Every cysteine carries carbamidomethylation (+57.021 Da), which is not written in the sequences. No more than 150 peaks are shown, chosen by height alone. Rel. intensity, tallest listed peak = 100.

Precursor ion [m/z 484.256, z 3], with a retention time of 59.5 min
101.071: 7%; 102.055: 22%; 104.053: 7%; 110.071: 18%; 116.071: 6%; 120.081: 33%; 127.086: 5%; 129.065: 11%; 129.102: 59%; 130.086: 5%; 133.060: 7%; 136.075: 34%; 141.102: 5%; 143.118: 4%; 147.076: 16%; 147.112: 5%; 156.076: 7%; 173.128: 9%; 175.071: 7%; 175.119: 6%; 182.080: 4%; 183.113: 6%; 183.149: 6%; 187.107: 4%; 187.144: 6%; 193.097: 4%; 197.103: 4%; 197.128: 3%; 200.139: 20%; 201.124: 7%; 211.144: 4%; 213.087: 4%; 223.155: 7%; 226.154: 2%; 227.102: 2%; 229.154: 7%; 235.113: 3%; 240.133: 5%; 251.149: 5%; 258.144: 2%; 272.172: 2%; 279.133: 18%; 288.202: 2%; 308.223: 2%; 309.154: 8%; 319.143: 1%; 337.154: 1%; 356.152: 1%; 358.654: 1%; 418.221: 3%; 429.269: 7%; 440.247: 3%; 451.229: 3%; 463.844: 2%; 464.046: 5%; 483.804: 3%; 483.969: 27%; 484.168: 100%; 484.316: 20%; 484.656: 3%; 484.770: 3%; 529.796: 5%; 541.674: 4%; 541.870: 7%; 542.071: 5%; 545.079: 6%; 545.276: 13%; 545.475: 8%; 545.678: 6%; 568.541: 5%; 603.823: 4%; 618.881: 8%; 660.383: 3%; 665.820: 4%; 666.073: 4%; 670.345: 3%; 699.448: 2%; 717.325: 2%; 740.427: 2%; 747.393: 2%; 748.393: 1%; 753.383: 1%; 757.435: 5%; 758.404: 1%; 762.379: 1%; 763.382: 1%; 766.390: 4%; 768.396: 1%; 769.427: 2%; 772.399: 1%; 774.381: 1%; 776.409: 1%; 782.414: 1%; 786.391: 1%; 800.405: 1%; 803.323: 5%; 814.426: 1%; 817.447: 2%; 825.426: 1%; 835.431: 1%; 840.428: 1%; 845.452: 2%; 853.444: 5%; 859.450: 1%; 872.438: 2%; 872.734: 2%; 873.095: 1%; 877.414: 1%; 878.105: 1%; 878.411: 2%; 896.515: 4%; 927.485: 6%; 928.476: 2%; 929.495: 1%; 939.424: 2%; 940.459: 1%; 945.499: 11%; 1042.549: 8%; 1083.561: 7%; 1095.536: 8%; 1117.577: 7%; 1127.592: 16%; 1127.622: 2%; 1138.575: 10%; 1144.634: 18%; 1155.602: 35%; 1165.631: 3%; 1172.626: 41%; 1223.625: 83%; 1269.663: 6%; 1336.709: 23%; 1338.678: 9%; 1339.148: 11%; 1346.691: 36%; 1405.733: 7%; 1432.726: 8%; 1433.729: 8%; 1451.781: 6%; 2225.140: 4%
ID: NIKRGGNRFEPY (99%)
Modified residues: none
Formula: C64H99N21O18
Theoretical neutral mass: 1449.7477 Da
Intensity explained: 31%
Protein: Heterogeneous nuclear ribonucleoprotein M (Hnrnpm, Q9D0E1)
Organism: Mus musculus
Precursor neutral mass: 1449.746 Da
Order not fixed by the main ion series: G5-R8, F9-E10
Matched peaks:
m/z 102.06: immonium E
m/z 120.08: immonium F
m/z 136.08: immonium Y
m/z 182.08: y1
m/z 200.14: a2
m/z 279.13: y2
m/z 418.22: internal NRF
m/z 440.25: b8-NH3²⁺
m/z 896.52: b8
m/z 939.42: y8
m/z 1095.54: y9
m/z 1144.63: a10
m/z 1155.60: b10-NH3
m/z 1172.63: b10
m/z 1223.63: y10
m/z 1336.71: y11

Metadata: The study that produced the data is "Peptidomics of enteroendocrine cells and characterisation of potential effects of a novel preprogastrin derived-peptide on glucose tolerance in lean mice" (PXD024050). Taxon: Mus musculus. Keep in mind that nobody digested this sample with a protease before measuring it. Which instrument? Q Exactive.